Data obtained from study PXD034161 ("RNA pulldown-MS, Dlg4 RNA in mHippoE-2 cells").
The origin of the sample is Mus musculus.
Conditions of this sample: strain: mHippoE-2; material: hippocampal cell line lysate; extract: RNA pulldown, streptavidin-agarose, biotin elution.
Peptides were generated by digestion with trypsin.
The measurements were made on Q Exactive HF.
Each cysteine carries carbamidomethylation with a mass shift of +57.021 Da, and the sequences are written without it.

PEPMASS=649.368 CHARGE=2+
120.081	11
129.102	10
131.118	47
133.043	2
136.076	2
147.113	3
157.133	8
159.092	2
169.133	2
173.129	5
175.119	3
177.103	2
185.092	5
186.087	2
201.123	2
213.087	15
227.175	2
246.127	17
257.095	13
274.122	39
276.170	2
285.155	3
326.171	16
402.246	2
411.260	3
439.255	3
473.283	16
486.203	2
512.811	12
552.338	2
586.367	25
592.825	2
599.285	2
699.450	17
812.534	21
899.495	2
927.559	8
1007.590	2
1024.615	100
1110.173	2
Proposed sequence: LCPDLLLAQVR [very high, 99%]
Modifications: only the fixed ones
Elemental formula: C57H100N16O16S
Theoretical neutral mass: 1296.7224 Da
Intensity explained: 72%
Bonds covered: 9 of 10
Source protein: DNA polymerase eta (Polh, Q9JJN0)
Taxon: Mus musculus
Neutral mass: 1296.721 Da
Stretches of unproven order: Q9-V10
Peak labels: y1 +R at 175.119; y3 +QV at 402.246; y4 +A at 473.283; y5 +L at 586.367; y6 +L at 699.450; y7 +L at 812.534; y8 +D at 927.559; y9 +P at 1024.615; y9 2+ at 512.811; y10 2+ +C at 592.825; b2 +LC at 274.122; b4 +PD at 486.203; b5 +L at 599.285; y9-NH3 at 1007.590; a2 at 246.127; int. PD-CO at 185.092; int. PD at 213.087; int. LL at 227.175; int. PDL at 326.171; int. PDLL at 439.255; int. PDLLL at 552.338; imm(C(cam)) at 133.043